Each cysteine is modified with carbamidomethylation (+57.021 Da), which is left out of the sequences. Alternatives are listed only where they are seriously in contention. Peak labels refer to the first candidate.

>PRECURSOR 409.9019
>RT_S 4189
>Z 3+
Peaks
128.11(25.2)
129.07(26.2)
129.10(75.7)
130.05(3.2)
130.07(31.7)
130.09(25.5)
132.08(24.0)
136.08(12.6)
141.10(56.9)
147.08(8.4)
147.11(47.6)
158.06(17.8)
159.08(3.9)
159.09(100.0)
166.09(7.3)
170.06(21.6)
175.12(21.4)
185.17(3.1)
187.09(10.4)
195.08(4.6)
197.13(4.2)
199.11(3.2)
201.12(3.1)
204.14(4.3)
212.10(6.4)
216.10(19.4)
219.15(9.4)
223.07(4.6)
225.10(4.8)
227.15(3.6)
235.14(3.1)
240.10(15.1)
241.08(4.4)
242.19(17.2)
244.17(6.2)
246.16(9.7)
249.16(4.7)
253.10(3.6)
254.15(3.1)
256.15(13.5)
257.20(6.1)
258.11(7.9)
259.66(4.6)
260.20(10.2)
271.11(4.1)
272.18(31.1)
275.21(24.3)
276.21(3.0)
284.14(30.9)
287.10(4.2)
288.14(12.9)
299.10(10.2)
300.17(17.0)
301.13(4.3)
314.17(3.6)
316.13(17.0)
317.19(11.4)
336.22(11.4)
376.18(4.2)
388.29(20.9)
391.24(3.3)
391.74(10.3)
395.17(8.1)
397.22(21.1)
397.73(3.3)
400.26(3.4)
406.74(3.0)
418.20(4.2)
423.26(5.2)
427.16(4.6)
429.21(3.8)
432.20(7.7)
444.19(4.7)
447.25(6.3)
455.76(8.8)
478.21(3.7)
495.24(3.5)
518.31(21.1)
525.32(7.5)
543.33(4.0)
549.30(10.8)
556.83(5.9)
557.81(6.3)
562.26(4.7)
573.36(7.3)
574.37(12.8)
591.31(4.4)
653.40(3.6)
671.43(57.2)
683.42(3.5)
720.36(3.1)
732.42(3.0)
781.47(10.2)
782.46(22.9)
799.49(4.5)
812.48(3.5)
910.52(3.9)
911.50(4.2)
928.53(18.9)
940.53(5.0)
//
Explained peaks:
159.09  imm. W
129.10  y1-H2O
671.43  y5
147.11  y1
272.18  a2
130.09  y1-NH3
275.21  y2
782.46  y6-NH3
397.22  int. PWL
388.29  y3
928.53  y7
300.17  b2
574.37  y4
336.22  y5++
549.30  y8-NH3++
391.74  y6-NH3++
455.76  y7-H2O++
525.32  int. PWLK
557.81  y8++
257.20  y2-H2O
444.19  int. WEQ
799.49  y6
911.50  y7-NH3
910.52  y7-H2O
429.21  b3
Match: IWEQPWLKK
Conf.: secure, 99%
PTMs: none
Chemical formula: C61H90N14O13
Mass error: +2.2 ppm
Matched intensity: 45%
Cleavages seen: 8 of 8
Source protein: Cysteine proteinase (A0A8R2C5E0)
Organism: Bombyx mori
Neutral mass: 1226.684 Da

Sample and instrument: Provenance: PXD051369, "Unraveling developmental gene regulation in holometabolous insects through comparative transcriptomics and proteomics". The sample was prepared from Bombyx mori. Sample details: material: whole animal; time: pupa, day 3 post-pupation; stage: pupa. The protease here was trypsin. For these measurements the instrument was Orbitrap Exploris 480 and fragmentation was done by HCD.